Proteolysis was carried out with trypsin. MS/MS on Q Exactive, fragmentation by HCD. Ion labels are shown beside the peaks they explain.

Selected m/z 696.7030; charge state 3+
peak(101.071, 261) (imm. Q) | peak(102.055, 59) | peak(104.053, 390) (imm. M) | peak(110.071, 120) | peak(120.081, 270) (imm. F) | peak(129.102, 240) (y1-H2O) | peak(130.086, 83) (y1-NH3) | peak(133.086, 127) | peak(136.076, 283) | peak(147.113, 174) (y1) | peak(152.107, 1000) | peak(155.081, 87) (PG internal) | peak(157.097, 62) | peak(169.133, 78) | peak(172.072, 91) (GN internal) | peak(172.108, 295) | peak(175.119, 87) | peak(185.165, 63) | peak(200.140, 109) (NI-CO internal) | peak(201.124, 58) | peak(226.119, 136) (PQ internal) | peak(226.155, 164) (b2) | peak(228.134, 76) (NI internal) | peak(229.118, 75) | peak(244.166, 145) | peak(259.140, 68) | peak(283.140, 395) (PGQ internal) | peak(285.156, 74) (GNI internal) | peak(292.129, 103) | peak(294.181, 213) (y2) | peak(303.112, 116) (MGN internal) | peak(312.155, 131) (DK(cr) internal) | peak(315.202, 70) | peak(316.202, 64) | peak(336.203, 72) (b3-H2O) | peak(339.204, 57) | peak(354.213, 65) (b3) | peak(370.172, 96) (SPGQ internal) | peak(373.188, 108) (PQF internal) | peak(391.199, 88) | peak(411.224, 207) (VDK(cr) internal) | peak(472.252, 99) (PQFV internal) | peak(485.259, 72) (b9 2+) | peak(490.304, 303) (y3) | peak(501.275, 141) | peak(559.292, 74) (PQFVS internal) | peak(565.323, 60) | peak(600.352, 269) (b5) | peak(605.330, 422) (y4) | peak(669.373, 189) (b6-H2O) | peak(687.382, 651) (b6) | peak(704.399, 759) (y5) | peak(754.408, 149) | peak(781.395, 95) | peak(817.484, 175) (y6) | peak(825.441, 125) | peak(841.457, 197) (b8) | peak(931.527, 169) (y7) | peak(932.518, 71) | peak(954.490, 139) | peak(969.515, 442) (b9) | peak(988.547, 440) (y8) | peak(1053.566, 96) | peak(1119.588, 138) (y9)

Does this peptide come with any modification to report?
Yes (crotonylation on K16).

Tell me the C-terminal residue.
Residue: lysine (K).

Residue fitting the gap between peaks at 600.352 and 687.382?
gap=87.030; residue=serine (S); residue mass=87.032

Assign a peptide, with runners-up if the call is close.
1. KPQFVSPGQMGNIVDK(cr)FK, 99%

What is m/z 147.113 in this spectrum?
At m/z 147.113: y1, corresponding to the last residue (K), charge 1+.

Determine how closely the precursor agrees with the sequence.
m/z calculated: 696.7031. Resulting error: -0.1 ppm.

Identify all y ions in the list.
y1, y2, y3, y4, y5, y6, y7, y8 and y9.